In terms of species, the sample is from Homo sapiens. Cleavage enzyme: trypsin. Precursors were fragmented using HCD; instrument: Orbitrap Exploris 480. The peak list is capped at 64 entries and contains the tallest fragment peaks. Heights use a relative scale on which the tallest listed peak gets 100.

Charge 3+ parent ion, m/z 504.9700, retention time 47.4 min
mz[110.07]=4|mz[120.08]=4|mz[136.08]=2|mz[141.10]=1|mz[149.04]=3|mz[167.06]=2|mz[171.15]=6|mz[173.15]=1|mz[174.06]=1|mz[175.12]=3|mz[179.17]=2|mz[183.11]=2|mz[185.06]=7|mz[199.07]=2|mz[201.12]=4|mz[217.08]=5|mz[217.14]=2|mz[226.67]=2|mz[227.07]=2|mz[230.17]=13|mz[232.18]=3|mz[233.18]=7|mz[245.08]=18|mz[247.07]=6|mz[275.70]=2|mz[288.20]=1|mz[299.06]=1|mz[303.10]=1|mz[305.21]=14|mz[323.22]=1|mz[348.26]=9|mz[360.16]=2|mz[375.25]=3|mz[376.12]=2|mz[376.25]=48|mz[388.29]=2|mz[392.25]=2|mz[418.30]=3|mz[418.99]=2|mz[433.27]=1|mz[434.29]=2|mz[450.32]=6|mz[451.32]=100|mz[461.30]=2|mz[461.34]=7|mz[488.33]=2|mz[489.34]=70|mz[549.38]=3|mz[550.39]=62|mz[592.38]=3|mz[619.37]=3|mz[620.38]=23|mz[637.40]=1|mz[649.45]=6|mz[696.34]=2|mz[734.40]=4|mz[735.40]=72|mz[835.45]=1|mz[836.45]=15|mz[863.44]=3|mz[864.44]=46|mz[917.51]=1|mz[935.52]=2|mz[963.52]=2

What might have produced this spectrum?
[TMTpro]-ALMDEVVK[TMTpro] (99%)

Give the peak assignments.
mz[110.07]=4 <none>|mz[120.08]=4 <none>|mz[136.08]=2 <none>|mz[141.10]=1 <none>|mz[149.04]=3 <none>|mz[167.06]=2 <none>|mz[171.15]=6 <none>|mz[173.15]=1 <none>|mz[174.06]=1 <none>|mz[175.12]=3 <none>|mz[179.17]=2 <none>|mz[183.11]=2 <none>|mz[185.06]=7 <none>|mz[199.07]=2 <none>|mz[201.12]=4 <none>|mz[217.08]=5 <int DE-CO>|mz[217.14]=2 <none>|mz[226.67]=2 <none>|mz[227.07]=2 <int DE-H2O>|mz[230.17]=13 <none>|mz[232.18]=3 <none>|mz[233.18]=7 <none>|mz[245.08]=18 <int DE>|mz[247.07]=6 <int MD>|mz[275.70]=2 <y(2)++>|mz[288.20]=1 <none>|mz[299.06]=1 <none>|mz[303.10]=1 <none>|mz[305.21]=14 <cleaved tag>|mz[323.22]=1 <none>|mz[348.26]=9 <a(1)>|mz[360.16]=2 <int LMD>|mz[375.25]=3 <none>|mz[376.12]=2 <int MDE>|mz[376.25]=48 <b(1)>|mz[388.29]=2 <none>|mz[392.25]=2 <none>|mz[418.30]=3 <none>|mz[418.99]=2 <none>|mz[433.27]=1 <none>|mz[434.29]=2 <y(1)-NH3>|mz[450.32]=6 <none>|mz[451.32]=100 <y(1)>|mz[461.30]=2 <none>|mz[461.34]=7 <a(2)>|mz[488.33]=2 <none>|mz[489.34]=70 <b(2)>|mz[549.38]=3 <none>|mz[550.39]=62 <y(2)>|mz[592.38]=3 <a(3)>|mz[619.37]=3 <none>|mz[620.38]=23 <b(3)>|mz[637.40]=1 <none>|mz[649.45]=6 <y(3)>|mz[696.34]=2 <none>|mz[734.40]=4 <none>|mz[735.40]=72 <b(4)>|mz[835.45]=1 <none>|mz[836.45]=15 <a(5)>|mz[863.44]=3 <none>|mz[864.44]=46 <b(5)>|mz[917.51]=1 <none>|mz[935.52]=2 <a(6)>|mz[963.52]=2 <b(6)>

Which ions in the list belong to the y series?
y1, y2 and y3.

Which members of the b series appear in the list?
b1, b2, b3, b4, b5 and b6.

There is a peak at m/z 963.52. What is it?
m/z 963.52 is labelled b(6), which refers to the first 6 residues (ALMDEV), charge 1+.

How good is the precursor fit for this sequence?
Taking 504.9699 as the calculated m/z, the error equals +0.2 ppm.